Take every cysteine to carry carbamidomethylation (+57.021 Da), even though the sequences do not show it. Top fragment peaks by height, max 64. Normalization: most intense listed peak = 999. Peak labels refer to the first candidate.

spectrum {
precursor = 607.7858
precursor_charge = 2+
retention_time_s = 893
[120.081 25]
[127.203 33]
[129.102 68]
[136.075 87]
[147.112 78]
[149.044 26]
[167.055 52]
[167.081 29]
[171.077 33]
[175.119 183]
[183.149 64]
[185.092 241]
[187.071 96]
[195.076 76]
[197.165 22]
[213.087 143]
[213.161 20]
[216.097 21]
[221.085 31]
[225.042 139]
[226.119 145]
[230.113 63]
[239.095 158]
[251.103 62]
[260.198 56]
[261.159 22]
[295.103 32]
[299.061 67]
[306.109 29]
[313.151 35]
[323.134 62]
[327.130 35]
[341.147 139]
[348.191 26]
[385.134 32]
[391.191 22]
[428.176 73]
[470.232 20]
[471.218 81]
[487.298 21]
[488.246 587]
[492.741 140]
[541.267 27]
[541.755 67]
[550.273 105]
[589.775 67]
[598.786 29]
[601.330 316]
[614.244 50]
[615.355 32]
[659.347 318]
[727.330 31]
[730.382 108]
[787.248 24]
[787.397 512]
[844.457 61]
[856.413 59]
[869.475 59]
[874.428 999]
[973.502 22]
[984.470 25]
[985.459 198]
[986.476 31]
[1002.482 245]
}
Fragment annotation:
175.119 → y(1)
185.092 → a(2)
187.071 → int GE
195.076 → b(2)-H2O
213.087 → b(2)
216.097 → int QS
226.119 → int PQ
313.151 → a(3)
323.134 → b(3)-H2O
341.147 → b(3)
391.191 → y(3)
428.176 → b(4)
470.232 → y(4)-H2O
471.218 → y(4)-NH3
488.246 → y(4)
492.741 → y(9)-H2O^2+
541.267 → y(10)-H2O^2+
541.755 → y(10)-NH3^2+
550.273 → y(10)^2+
598.786 → prec-H2O^2+
601.330 → y(5)
614.244 → b(6)
727.330 → b(7)
730.382 → y(6)
787.397 → y(7)
856.413 → y(8)-H2O
874.428 → y(8)
984.470 → y(9)-H2O
985.459 → y(9)-NH3
1002.482 → y(9)
Top candidate: DPQSGELPSER
Posterior probability: 99%
Mods: none
Matched intensity: 72%
Cleavages seen: 9 of 10
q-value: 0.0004
Species: Stylophora pistillata
Neutral mass: 1213.557 Da

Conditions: Peptides were generated by digestion with trypsin. Peptides were fragmented with HCD.